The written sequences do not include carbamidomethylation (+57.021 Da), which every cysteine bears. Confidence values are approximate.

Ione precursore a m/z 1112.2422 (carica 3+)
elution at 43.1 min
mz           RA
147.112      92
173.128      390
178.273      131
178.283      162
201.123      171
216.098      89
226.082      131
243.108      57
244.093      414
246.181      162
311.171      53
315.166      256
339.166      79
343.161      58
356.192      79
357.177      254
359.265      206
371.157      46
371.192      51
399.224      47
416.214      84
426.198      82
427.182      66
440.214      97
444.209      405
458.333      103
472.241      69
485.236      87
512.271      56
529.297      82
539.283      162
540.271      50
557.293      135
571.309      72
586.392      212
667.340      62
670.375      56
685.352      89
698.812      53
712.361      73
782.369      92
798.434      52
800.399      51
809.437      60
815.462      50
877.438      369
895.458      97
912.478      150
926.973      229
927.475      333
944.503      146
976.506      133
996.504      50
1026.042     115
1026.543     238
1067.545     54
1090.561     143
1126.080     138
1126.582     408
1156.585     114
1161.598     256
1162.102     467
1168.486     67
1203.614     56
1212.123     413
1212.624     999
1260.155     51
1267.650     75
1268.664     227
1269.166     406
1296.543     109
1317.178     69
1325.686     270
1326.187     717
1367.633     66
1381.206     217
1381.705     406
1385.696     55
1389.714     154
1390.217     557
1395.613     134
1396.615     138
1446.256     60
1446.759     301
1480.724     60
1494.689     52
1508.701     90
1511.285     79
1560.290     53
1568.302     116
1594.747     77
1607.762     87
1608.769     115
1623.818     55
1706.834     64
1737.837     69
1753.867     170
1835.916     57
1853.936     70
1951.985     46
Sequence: TVNELQNLTAAEVVVPRDQTPDENDQVIVK
Probability: 99%
PTMs: none | Chemical formula: C142H236N40O52 | Error: -0.1 ppm | Share of listed intensity explained: 75% | Bond coverage: 23 of 29 | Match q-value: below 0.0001 | Neutral mass: 3333.705 Da | Residues whose order the peaks leave open: T1-V2, P16-D18, Q19-T20, P21-D22, N24-D25
Identified fragments: 147.112 is y1+, 246.181 is y2+, 359.265 is y3+, 458.333 is y4+, 586.392 is y5+, 815.462 is y7+, 944.503 is y8+, 1156.585 is y10+, 1385.696 is y12+, 1753.867 is y15+, 877.438 is y15++, 926.973 is y16++, 976.506 is y17++, 1026.042 is y18++, 1090.561 is y19++, 1126.080 is y20++, 1161.598 is y21++, 1212.123 is y22++, 1268.664 is y23++, 1325.686 is y24++, 1389.714 is y25++, 1446.256 is y26++, 201.123 is b2+, 315.166 is b3+, 444.209 is b4+, 557.293 is b5+, 685.352 is b6+, 912.478 is b8+, 798.434 is y7-NH3+, 927.475 is y8-NH3+, 1835.916 is y16-NH3+, 1203.614 is y22-NH3++, 1260.155 is y23-NH3++, 1317.178 is y24-NH3++, 1381.206 is y25-NH3++, 426.198 is b4-H2O+, 427.182 is b4-NH3+, 539.283 is b5-H2O+, 540.271 is b5-NH3+, 667.340 is b6-H2O+, 782.369 is b7-NH3+, 895.458 is b8-NH3+, 996.504 is b9-NH3+, 1067.545 is b10-NH3+, 173.128 is a2+, 416.214 is a4+, 529.297 is a5+, 216.098 is NE-CO internal, 226.082 is NE-H2O internal, 243.108 is QN internal, 244.093 is NE internal, 339.166 is NEL-H2O internal, 343.161 is VNE internal, 356.192 is LQN internal, 357.177 is NEL internal, 371.192 is ELQ internal, 399.224 is AEVV internal, 485.236 is NELQ internal, 1026.543 is y18++ isotope, 1162.102 is y21++ isotope, 1212.624 is y22++ isotope, 1269.166 is y23++ isotope, 1326.187 is y24++ isotope, 1381.705 is y25-NH3++ isotope

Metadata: The study's record names Homo sapiens and Mus musculus. Recorded for this sample: genotype: JMJD5 catalytically dead mutant. The protein sample was treated with trypsin for digestion. Instrument and fragmentation method: Orbitrap Fusion Lumos, HCD.